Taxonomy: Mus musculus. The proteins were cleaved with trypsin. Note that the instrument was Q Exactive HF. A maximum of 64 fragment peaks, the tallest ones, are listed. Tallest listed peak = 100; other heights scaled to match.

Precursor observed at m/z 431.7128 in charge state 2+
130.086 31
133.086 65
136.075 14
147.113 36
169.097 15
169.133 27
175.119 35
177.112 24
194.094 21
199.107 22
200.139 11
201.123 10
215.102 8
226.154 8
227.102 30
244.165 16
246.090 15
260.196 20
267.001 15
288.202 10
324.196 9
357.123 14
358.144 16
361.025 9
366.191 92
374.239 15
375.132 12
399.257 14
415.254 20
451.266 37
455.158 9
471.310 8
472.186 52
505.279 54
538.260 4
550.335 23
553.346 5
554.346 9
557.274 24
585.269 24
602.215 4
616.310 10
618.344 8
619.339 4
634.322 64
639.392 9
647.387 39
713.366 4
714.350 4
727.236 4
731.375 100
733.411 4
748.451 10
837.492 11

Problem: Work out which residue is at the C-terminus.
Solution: Lysine, K.

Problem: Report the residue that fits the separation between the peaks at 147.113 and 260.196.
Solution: The gap amounts to 113.083; the matching residue is leucine or isoleucine (L/I) at residue mass 113.084.

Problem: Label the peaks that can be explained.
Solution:
y1 +K: 147.11
y2 +I: 260.20
y3 +N: 374.24
y4 +M: 505.28
y5 +E: 634.32
y6 +P: 731.38
y6²⁺: 366.19
b3 +MPE: 358.14
y1-NH3: 130.09
y5-H2O: 616.31
y6-H2O: 713.37
y6-NH3: 714.35
EMN-H2O internal: 357.12
EMN internal: 375.13
PEMN internal: 472.19
PEMNI internal: 585.27

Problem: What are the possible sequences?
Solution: MPEMNIK
Match confidence: very high, 99%
Could also be: nothing close